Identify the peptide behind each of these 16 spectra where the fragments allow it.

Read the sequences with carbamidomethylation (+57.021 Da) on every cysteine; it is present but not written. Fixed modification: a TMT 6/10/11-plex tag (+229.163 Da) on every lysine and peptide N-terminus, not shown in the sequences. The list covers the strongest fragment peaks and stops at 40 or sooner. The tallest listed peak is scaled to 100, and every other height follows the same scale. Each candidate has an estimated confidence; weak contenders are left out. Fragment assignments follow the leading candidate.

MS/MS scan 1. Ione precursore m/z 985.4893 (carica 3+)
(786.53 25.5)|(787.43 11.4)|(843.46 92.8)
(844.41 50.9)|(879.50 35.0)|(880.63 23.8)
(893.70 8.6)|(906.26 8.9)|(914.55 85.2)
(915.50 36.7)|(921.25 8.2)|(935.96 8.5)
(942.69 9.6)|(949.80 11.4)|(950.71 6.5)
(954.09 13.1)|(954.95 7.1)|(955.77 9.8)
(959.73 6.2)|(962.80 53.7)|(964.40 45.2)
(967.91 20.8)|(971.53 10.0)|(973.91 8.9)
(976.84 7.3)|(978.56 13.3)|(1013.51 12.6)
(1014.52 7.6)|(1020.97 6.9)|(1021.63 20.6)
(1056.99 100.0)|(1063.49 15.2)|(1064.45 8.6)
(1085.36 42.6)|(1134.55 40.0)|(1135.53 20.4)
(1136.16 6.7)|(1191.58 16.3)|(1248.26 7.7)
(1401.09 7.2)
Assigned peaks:
* 786.53 = y7
* 843.46 = y8 +G
* 914.55 = y9 +A
* 1013.51 = y10 +V
* 879.50 = b7
* 978.56 = b8 +V
* 935.96 = b18^2
* 971.53 = b19^2 +A
* 1020.97 = b20^2 +V
* 1056.99 = b21^2 +A
* 1085.36 = b22^2 +G
* 962.80 = b19-18^2
* 787.43 = y7 13C
* 844.41 = y8 13C
* 880.63 = b7 13C
* 915.50 = y9 13C
* 1014.52 = y10 13C
Suggested sequence: SM[Oxidation]ATSGVVPGGGFM[Oxidation]ASATAVAGPEVQTGR [uncertain]

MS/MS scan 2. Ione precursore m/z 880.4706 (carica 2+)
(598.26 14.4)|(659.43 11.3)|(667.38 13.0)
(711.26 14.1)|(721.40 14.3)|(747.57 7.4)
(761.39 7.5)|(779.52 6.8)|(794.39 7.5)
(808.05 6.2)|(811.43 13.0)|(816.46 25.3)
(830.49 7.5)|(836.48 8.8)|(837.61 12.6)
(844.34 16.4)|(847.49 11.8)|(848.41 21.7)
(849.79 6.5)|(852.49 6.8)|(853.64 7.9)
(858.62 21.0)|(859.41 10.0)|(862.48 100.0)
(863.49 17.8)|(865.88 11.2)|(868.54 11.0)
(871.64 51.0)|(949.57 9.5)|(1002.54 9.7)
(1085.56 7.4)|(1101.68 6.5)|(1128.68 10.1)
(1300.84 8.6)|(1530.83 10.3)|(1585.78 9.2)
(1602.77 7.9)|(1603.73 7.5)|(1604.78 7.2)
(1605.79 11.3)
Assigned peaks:
* 1002.54 = y9
* 1101.68 = y10 +V
* 1300.84 = y12 +AQ
* 659.43 = b4
* 1085.56 = b8
* 1585.78 = b13
* 1128.68 = a9
* 871.64 = parent-18^2
Suggested sequence: TEAQVTLLAEQGDR [probable]

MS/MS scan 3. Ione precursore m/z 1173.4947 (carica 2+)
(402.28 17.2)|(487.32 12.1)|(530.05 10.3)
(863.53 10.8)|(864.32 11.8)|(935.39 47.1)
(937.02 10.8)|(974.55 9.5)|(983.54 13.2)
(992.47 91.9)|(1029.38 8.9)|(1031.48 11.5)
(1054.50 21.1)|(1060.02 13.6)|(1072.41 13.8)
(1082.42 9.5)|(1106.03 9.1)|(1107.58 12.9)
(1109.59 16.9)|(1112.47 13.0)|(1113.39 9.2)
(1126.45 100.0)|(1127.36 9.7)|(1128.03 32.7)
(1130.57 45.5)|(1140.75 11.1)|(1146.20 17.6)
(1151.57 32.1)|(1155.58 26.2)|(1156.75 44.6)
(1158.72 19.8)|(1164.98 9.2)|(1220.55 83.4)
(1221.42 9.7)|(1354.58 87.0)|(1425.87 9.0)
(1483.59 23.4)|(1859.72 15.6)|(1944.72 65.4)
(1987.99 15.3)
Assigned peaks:
* 487.32 = y4
* 863.53 = y7 +CSE
* 992.47 = y8 +E
* 1107.58 = y9 +D
* 1220.55 = y10 +I
* 1944.72 = y16
* 402.28 = b2 +GD
* 1126.45 = b8
* 1354.58 = b10 +ID
* 1483.59 = b11 +E
* 1859.72 = b14 +CSE
* 1987.99 = b15 +Q
* 935.39 = y15-18^2
* 1109.59 = b8-17
* 983.54 = a7
* 1127.36 = b8 13C
* 1221.42 = y10 13C
Suggested sequence: GDGQTCYDIDECSEQPSR [probable]

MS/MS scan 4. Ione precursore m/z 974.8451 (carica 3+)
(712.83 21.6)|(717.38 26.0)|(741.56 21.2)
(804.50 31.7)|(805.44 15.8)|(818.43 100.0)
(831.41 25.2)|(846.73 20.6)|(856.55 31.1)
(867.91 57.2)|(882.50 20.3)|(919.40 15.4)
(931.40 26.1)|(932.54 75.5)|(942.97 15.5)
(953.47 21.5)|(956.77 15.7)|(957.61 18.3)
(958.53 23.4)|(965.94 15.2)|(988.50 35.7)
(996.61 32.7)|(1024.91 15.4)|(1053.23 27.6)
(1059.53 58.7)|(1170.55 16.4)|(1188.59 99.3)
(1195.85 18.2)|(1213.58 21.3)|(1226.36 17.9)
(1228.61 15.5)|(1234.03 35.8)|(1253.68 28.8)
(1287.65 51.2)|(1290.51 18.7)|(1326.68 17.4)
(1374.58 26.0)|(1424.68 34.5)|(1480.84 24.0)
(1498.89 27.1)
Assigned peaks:
* 717.38 = y6
* 818.43 = y7 +T
* 931.40 = y8 +I
* 988.50 = y9 +G
* 1059.53 = y10 +A
* 1188.59 = y11 +E
* 1287.65 = y12 +V
* 1424.68 = y13 +H
* 712.83 = y13^2
* 1234.03 = y22^2
* 1290.51 = y23^2 +L
* 741.56 = b4
* 856.55 = b5 +D
* 1213.58 = b8 +ENN
* 1326.68 = b9 +L
* 1498.89 = b11 +TA
* 867.91 = b13^2 +HV
* 932.54 = b14^2 +E
* 996.61 = b16^2 +AG
* 1053.23 = b17^2 +I
* 1253.68 = b21^2
* 1374.58 = b23^2 +LE
* 1170.55 = y11-18
* 1480.84 = b11-18
* 957.61 = a6
Suggested sequence: ILWVDENNLTAHVEAGITGQDLER [secure]

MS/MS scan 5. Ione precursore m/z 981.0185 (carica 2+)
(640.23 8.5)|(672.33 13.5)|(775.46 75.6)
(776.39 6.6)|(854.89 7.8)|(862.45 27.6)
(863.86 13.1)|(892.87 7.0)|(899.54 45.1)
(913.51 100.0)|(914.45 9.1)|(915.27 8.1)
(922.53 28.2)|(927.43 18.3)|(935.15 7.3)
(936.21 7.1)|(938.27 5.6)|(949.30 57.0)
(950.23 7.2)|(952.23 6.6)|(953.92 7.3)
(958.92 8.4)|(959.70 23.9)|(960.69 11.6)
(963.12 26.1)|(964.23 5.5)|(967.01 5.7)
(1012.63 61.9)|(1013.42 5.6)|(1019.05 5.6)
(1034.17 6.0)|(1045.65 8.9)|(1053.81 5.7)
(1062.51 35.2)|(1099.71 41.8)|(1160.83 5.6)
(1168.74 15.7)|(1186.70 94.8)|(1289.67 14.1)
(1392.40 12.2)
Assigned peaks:
* 775.46 = y8
* 862.45 = y9 +S
* 949.30 = y10 +S
* 1062.51 = y11 +L
* 1289.67 = y13 +QV
* 672.33 = b4
* 899.54 = b6 +QV
* 1012.63 = b7 +L
* 1099.71 = b8 +S
* 1186.70 = b9 +S
* 1168.74 = b9-18
* 776.39 = y8 13C
* 950.23 = y10 13C
Suggested sequence: EDVVQVLSSPAESSSVV [probable]

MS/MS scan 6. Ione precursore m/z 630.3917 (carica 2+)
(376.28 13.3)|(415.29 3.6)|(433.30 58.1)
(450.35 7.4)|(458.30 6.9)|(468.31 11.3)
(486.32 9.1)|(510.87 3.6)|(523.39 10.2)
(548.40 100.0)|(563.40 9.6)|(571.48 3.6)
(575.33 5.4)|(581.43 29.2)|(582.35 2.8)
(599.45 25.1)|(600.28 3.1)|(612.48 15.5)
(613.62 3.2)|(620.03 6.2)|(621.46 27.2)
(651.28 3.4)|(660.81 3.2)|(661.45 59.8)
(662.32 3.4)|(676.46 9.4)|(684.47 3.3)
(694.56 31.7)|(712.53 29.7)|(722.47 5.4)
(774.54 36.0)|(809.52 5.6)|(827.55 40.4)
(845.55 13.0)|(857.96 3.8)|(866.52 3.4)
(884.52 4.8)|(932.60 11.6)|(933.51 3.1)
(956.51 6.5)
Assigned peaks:
* 376.28 = y1 +K
* 433.30 = y2 +G
* 548.40 = y3 +D
* 661.45 = y4 +L
* 845.55 = y6 +LA
* 599.45 = b4
* 712.53 = b5 +L
* 827.55 = b6 +D
* 884.52 = b7 +G
* 581.43 = b4-18
* 694.56 = b5-18
* 809.52 = b6-18
* 866.52 = b7-18
* 571.48 = a4
* 684.47 = a5
* 621.46 = parent-18^2
* 600.28 = b4 13C
* 662.32 = y4 13C
Suggested sequence: QGLALDGK [probable]

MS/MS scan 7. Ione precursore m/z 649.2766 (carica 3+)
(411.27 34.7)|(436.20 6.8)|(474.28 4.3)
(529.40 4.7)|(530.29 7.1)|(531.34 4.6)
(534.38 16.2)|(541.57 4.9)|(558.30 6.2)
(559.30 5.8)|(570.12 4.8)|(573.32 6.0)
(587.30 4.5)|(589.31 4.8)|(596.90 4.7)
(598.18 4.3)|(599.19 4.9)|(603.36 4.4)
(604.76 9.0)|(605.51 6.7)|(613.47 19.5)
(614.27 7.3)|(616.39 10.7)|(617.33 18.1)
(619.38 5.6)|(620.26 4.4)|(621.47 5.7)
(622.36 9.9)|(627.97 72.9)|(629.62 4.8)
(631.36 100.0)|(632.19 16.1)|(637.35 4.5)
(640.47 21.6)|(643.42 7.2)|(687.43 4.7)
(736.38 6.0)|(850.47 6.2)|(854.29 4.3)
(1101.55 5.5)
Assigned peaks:
* 436.20 = y4
* 573.32 = y5 +H
* 736.38 = y6 +Y
* 850.47 = y7 +N
* 474.28 = b2 +ED
* 603.36 = b3 +E
* 687.43 = b8^2
Suggested sequence: EDEM[Oxidation]CWNYHGGFR [probable]

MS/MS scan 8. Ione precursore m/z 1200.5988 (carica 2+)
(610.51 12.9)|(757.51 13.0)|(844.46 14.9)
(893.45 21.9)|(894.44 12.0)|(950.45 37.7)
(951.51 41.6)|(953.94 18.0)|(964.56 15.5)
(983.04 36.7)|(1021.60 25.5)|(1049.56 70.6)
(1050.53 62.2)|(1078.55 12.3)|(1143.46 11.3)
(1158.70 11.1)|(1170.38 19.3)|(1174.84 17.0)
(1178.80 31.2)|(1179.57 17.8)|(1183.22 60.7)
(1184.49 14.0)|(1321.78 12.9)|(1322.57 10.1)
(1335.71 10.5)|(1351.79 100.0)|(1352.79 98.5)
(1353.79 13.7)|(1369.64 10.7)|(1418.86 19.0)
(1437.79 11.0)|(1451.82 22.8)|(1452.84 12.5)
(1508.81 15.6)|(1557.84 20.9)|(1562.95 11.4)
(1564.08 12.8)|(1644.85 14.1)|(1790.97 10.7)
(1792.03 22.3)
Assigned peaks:
* 757.51 = y7
* 844.46 = y8 +S
* 1351.79 = y13
* 1790.97 = y17
* 893.45 = b5
* 950.45 = b6 +G
* 1049.56 = b7 +V
* 1021.60 = a7
* 894.44 = b5 13C
* 1352.79 = y13 13C
Suggested sequence: YGCPWGVPPEAISPGNVQSR [probable]

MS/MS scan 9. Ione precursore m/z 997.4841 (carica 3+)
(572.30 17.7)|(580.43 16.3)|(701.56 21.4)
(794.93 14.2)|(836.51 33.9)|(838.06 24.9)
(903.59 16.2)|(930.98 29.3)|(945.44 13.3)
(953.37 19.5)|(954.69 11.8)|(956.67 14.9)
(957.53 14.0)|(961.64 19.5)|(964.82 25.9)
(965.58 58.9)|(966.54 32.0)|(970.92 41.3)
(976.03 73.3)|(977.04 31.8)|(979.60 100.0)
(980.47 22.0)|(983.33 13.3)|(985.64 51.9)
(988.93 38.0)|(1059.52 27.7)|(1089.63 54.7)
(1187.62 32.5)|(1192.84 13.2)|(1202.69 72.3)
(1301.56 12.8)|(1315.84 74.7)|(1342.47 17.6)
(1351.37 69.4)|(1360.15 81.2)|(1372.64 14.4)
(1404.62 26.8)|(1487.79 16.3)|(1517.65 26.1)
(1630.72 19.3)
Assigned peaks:
* 572.30 = y5
* 945.44 = y8 +DEE
* 1059.52 = y9 +N
* 1187.62 = y11 +GA
* 1301.56 = y12 +N
* 903.59 = b7
* 1089.63 = b9 +SV
* 1202.69 = b10 +I
* 1315.84 = b11 +L
* 1372.64 = b12 +G
* 1487.79 = b13 +D
* 794.93 = b14^2 +T
* 930.98 = b17^2 +TNG
* 1360.15 = b25^2
* 836.51 = b15-18^2
* 1351.37 = b25-18^2
* 701.56 = b5 or y6
Suggested sequence: LTLSGSDSVILGDTTNGANDEEDGQPR [probable]

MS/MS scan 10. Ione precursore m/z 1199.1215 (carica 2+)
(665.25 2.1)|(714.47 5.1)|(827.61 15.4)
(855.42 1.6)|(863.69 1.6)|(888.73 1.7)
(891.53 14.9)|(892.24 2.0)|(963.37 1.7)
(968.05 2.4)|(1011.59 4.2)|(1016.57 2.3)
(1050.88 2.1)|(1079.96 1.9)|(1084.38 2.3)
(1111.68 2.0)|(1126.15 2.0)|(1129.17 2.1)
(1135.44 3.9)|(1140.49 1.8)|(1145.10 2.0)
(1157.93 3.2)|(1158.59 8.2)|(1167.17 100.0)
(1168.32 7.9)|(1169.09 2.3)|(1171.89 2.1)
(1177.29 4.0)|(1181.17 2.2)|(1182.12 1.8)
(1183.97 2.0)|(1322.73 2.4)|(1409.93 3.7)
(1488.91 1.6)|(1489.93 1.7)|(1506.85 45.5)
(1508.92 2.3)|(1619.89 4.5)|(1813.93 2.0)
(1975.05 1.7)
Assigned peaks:
* 855.42 = y8
* 1111.68 = y10 +QQ
* 1322.73 = y12 +PN
* 1506.85 = y14 +PS
* 1619.89 = y15 +I
* 665.25 = b5
* 891.53 = b7 +LI
* 1813.93 = b16
Suggested sequence: M[Oxidation]SGGSLIPSPNQQALSPQPSR [probable]

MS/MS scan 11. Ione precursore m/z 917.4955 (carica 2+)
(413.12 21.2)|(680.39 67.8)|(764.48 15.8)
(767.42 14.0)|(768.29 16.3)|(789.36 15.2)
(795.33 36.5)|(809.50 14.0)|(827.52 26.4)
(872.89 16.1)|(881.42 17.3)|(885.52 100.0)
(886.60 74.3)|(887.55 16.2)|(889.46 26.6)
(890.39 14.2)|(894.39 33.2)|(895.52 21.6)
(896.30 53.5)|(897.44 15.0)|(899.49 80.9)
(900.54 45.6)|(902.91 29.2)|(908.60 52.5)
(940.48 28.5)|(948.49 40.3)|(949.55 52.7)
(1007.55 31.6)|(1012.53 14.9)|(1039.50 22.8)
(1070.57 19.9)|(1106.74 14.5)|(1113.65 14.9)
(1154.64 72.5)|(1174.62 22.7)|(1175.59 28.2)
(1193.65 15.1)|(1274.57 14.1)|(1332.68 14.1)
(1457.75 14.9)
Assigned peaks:
* 680.39 = y4
* 795.33 = y5 +D
* 894.39 = y6 +V
* 1007.55 = y7 +L
* 1106.74 = y8 +V
* 1193.65 = y9 +S
* 1457.75 = y11 +TY
* 827.52 = b5
* 940.48 = b6 +L
* 1039.50 = b7 +V
* 1154.64 = b8 +D
* 1175.59 = y9-18
* 809.50 = b5-18
* 908.60 = parent-18^2
* 895.52 = y6 13C
Suggested sequence: FTYSVLVDGCSK [secure]

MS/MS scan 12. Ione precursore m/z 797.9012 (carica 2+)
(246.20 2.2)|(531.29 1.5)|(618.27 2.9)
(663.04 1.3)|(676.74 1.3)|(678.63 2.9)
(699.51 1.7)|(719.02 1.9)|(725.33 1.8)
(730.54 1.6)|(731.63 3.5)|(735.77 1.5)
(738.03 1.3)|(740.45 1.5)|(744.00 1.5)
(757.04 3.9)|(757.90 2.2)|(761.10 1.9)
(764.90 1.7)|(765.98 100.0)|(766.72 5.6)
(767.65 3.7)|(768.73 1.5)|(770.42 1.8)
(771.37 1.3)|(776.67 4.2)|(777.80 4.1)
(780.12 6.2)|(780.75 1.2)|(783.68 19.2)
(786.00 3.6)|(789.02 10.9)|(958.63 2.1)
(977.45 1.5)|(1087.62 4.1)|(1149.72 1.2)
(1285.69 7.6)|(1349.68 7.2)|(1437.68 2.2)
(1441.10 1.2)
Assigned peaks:
* 246.20 = y2 +AR
* 618.27 = b4
* 731.63 = b5 +L
* 958.63 = b7 +NL
* 1087.62 = b8 +E
* 1349.68 = b10 +M[Oxidation]D
* 789.02 = parent-18^2
Suggested sequence: ATSELNLEM[Oxidation]DAR [probable]

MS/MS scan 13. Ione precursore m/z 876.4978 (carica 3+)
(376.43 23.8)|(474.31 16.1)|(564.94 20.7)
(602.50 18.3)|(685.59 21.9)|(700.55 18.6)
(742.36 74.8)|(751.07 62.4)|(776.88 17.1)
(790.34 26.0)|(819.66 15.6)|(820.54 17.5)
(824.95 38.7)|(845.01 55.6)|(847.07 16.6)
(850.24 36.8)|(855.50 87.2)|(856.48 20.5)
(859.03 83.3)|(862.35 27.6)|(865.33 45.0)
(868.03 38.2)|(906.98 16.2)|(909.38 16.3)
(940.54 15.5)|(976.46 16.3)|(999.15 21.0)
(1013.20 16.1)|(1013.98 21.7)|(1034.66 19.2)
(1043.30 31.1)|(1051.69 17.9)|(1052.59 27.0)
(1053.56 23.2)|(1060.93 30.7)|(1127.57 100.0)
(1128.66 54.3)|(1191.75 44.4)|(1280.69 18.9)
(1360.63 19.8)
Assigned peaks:
* 376.43 = y1 +K
* 1127.57 = y8
* 862.35 = y14^2
* 976.46 = b8
* 751.07 = b13^2
* 906.98 = b16^2 +PDV
* 1013.20 = b18^2 +NV
* 685.59 = b12-18^2 or y4-17
* 790.34 = b14-18^2 or a6
* 1128.66 = y8 13C
Suggested sequence: APSFSVSAPQVSIPDVNVNLK [uncertain]

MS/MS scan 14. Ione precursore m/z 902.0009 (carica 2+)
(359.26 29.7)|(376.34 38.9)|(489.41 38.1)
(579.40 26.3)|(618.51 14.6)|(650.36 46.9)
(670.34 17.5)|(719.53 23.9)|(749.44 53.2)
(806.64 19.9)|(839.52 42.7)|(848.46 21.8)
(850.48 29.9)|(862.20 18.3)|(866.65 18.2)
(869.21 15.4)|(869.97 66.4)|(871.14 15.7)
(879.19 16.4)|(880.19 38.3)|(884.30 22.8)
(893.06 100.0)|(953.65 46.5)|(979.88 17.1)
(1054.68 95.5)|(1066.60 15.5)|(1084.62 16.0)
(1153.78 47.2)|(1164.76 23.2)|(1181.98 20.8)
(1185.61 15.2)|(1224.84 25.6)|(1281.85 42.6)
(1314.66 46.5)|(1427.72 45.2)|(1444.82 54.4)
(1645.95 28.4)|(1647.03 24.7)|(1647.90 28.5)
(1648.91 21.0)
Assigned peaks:
* 376.34 = y1 +K
* 489.41 = y2 +L
* 618.51 = y3 +E
* 719.53 = y4 +T
* 866.65 = y5 +F
* 953.65 = y6 +S
* 1054.68 = y7 +T
* 1153.78 = y8 +V
* 1224.84 = y9 +A
* 1281.85 = y10 +G
* 1444.82 = y11 +Y
* 359.26 = b1 +E
* 579.40 = b3 +YG
* 650.36 = b4 +A
* 749.44 = b5 +V
* 850.48 = b6 +T
* 1084.62 = b8 +SF
* 1185.61 = b9 +T
* 1314.66 = b10 +E
* 1427.72 = b11 +L
* 1066.60 = b8-18
* 893.06 = parent-18^2
Suggested sequence: EYGAVTSFTELK [secure]

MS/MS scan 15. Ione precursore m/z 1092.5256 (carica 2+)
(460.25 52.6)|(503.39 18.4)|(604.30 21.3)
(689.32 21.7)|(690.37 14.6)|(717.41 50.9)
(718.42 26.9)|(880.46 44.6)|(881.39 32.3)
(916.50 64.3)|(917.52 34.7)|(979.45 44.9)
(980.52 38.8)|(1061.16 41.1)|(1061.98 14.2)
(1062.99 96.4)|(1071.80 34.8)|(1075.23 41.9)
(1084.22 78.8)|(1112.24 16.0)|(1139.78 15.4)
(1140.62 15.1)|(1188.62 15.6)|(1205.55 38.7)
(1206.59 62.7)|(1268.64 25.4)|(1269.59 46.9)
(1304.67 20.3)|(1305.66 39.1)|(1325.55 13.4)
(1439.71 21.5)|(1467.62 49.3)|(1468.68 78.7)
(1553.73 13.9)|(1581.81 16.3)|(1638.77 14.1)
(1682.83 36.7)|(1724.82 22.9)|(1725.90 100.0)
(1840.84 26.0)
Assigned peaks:
* 503.39 = y5
* 916.50 = y9
* 1205.55 = y11 +CE
* 1304.67 = y12 +V
* 1467.62 = y13 +Y
* 1724.82 = y16 +SGI
* 460.25 = b2 +DD
* 604.30 = b4 +SG
* 717.41 = b5 +I
* 880.46 = b6 +Y
* 979.45 = b7 +V
* 1268.64 = b9 +CE
* 1325.55 = b10 +G
* 1188.62 = y11-17
* 689.32 = a5
* 718.42 = b5 13C
* 881.39 = b6 13C
* 917.52 = y9 13C
Suggested sequence: DDSGIYVCEGINEAGISR [secure]

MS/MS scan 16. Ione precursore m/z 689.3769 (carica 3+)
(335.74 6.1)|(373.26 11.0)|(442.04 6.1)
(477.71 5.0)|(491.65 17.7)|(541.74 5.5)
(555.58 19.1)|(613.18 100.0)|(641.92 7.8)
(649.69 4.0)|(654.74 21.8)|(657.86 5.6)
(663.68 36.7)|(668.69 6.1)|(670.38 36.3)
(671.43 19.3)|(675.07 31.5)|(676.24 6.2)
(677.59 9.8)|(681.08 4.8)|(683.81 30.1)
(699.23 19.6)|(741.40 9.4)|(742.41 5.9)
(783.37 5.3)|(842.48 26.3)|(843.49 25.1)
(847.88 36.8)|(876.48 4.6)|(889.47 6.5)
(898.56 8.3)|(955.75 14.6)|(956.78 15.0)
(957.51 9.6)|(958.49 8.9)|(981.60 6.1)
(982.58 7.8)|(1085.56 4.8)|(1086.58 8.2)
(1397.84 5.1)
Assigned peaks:
* 373.26 = y3 +TPR
* 670.38 = y6 +PAE
* 335.74 = y6^2
* 741.40 = y7 +A
* 842.48 = y8 +T
* 957.51 = y9 +D
* 1085.56 = y10 +Q
* 649.69 = y12^2 +LV
* 442.04 = b6^2
* 981.60 = b7 +V
* 491.65 = b7^2
* 555.58 = b8^2 +Q
* 613.18 = b9^2 +D
* 663.68 = b10^2 +T
* 699.23 = b11^2 +A
* 847.88 = b14^2 +PAE
* 654.74 = b10-18^2 or b10-17^2
* 671.43 = y6 13C
Suggested sequence: QRPASLVQDTAPAETPR [secure]

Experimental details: Sample species: Mus musculus. The sample: strain: NIH3T3; material: cell lysate; extract: biotinylated 20(S)-hydroxycholesterol probe pulldown; method: TMT6plex labelling, real-time search. Proteolysis: trypsin. Fragmentation technique: CID. Fragment masses are of low resolution, good to about 0.5 m/z.